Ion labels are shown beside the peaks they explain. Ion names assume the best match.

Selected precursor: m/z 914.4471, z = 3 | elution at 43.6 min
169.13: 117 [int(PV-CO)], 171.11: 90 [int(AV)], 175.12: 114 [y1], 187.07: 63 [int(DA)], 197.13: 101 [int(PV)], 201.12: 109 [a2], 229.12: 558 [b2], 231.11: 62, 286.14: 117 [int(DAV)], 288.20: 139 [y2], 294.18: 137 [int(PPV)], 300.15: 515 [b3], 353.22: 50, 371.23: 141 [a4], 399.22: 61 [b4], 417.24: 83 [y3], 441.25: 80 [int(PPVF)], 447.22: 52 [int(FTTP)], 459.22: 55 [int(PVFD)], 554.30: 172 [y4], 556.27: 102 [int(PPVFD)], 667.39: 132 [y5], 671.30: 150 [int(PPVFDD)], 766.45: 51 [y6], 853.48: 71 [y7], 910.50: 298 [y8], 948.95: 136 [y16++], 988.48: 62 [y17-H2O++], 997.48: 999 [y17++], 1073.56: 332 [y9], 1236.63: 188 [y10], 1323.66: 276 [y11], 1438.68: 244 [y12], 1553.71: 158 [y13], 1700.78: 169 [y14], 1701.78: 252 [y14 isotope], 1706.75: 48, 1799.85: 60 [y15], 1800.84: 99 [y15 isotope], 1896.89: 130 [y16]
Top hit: LDAVFTTPPVFDDSYYGSVIHEIR
Conf.: 99%
Formula: C127H185N29O39; Matched intensity: 98%; Cleavages seen: 20 of 23; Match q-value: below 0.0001; Protein match: Glycoside hydrolase family 92 (Fjoh_2715, A5FGD4); Precursor neutral mass: 2740.319 Da

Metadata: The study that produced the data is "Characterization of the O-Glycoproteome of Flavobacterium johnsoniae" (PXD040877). Sampled organism(s): Flavobacterium johnsoniae UW101. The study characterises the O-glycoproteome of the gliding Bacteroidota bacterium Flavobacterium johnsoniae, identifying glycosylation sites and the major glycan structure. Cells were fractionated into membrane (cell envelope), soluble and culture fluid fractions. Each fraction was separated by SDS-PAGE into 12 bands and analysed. Proteolytic enzyme: trypsin. Mass spectrometer: Orbitrap Fusion Lumos.